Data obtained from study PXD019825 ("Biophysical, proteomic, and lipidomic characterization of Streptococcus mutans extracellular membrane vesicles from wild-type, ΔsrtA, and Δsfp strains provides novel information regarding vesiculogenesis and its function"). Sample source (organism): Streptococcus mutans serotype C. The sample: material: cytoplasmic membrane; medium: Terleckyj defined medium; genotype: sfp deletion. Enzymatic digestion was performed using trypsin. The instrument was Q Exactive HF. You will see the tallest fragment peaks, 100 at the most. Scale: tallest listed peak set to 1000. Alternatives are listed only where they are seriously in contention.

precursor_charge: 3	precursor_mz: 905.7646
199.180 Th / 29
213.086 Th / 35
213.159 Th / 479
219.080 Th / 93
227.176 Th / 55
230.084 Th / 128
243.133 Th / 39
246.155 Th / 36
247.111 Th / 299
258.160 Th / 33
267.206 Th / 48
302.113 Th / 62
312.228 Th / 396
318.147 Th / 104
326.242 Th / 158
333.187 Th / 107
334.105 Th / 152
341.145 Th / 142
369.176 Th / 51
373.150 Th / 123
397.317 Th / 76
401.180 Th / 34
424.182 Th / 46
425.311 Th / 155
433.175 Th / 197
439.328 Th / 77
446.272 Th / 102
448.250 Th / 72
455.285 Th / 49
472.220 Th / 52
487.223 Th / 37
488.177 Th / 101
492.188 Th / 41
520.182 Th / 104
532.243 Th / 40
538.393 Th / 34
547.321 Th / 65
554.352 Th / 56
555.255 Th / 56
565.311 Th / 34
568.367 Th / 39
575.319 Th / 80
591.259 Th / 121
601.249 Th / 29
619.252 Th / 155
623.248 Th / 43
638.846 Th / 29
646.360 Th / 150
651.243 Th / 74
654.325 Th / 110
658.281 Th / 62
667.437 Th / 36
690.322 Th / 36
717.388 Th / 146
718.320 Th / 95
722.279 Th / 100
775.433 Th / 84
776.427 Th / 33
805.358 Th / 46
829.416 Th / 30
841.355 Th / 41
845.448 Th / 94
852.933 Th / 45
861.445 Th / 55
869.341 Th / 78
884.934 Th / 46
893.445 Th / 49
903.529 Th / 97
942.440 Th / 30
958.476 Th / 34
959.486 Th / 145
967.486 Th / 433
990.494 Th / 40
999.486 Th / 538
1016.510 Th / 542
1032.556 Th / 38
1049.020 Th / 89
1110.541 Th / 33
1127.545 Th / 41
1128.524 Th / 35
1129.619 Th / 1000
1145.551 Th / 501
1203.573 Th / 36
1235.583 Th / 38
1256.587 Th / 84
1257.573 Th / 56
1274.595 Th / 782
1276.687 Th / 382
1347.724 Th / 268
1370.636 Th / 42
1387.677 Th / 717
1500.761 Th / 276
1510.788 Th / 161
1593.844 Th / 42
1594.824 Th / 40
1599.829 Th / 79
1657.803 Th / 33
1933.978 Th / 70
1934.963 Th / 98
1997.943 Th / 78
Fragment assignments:
m/z 1129.619: y10
m/z 999.486: y17++
m/z 967.486: y17-CH4SO++
m/z 1276.687: y11
m/z 247.111: b2
m/z 1347.724: y12
m/z 433.175: b4
m/z 1510.788: y13
m/z 619.252: b5
m/z 334.105: M(+15.99)AD internal
m/z 341.145: PDQ internal
m/z 373.150: ADW internal
m/z 591.259: a5
m/z 654.325: b6-CH4SO
m/z 520.182: M(+15.99)ADW internal
m/z 318.147: b3
m/z 488.177: PDQM(+15.99) internal
m/z 722.279: PDQM(+15.99)YA internal
m/z 903.529: y8
m/z 718.320: b6
m/z 1049.020: y18++
m/z 775.433: y7
m/z 1997.943: y17
m/z 651.243: PDQM(+15.99)Y internal
m/z 448.250: y4
m/z 547.321: y5
m/z 555.255: b5-CH4SO
m/z 861.445: y15-CH4SO++
m/z 472.220: ADWV internal
m/z 369.176: b4-CH4SO
m/z 893.445: y15++
m/z 884.934: y15-NH3++
m/z 1032.556: y9
m/z 690.322: a6
m/z 565.311: y10++
m/z 401.180: DWV internal
m/z 258.160: y2-H2O
m/z 1657.803: y14
m/z 829.416: y14++
m/z 942.440: y16-NH3++
m/z 601.249: b5-H2O
m/z 638.846: y11++
Proposed peptides:
1. VM(+15.99)ADWVPDQM(+15.99)YAFPEKEVVTATR | confident, 99%
Mods: oxidation on M2 and oxidation on M10; Monoisotopic mass: 2714.2720 Da; Precursor error: -0.0 ppm; Matched intensity: 45%; Bond coverage: 16 of 22; Taxon: Streptococcus mutans; Precursor neutral mass: 2714.272 Da; Order not shown by the fragments: V1-M2, P7-D8, E17-V18, T20-R23
Probably co-isolated: VLVILEEGNQAAELSAR/2 at m/z 906.50, with b2 213.159, y2 246.155, b3 312.228, y3 333.187, b4 425.311, y4 446.272, b5 538.393, b6 667.437, y7 717.388, y8 845.448, y9 959.486, y10 1016.510, y11 1145.551, y12 1274.595, y13 1387.677, y14 1500.761, y15 1599.829